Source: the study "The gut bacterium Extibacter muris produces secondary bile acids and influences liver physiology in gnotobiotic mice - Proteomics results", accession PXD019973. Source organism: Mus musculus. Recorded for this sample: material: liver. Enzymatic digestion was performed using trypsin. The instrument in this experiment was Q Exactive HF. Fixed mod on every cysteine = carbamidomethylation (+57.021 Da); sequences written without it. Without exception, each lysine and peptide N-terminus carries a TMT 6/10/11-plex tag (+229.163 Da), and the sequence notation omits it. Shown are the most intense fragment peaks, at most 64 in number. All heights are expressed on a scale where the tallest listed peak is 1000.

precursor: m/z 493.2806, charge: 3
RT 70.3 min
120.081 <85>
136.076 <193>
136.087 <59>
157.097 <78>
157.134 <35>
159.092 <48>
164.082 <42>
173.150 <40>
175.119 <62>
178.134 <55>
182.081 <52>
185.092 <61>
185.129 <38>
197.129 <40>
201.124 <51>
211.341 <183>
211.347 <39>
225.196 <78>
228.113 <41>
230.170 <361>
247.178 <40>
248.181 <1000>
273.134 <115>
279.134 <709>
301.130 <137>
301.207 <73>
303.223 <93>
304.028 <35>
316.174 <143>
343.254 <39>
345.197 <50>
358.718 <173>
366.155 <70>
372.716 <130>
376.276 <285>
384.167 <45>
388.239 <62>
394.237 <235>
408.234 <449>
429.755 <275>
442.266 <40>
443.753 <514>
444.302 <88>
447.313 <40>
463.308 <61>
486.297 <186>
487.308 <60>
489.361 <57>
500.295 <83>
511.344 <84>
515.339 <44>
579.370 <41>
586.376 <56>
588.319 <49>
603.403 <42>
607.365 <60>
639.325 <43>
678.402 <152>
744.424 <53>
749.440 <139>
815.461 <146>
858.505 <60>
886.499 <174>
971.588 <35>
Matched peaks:
y1+ +Y 182.081
y2+ +P 279.134
b3++ +HYT 316.174
b4+ +I 744.424
b4++ 372.716
b5+ +A 815.461
b5++ 408.234
b6+ +A 886.499
b6++ 443.753
b7++ +L 500.295
a6+ 858.505
Y immonium 136.076
cleaved tag 230.170
Proposed peptide: HYTIAALLSPY (prob. 99%)
Modified residues: only the fixed ones; Elemental formula: C68[13C]4H109N14[15N]O18; Precursor mass error: +1.4 ppm; Matched intensity: 38%; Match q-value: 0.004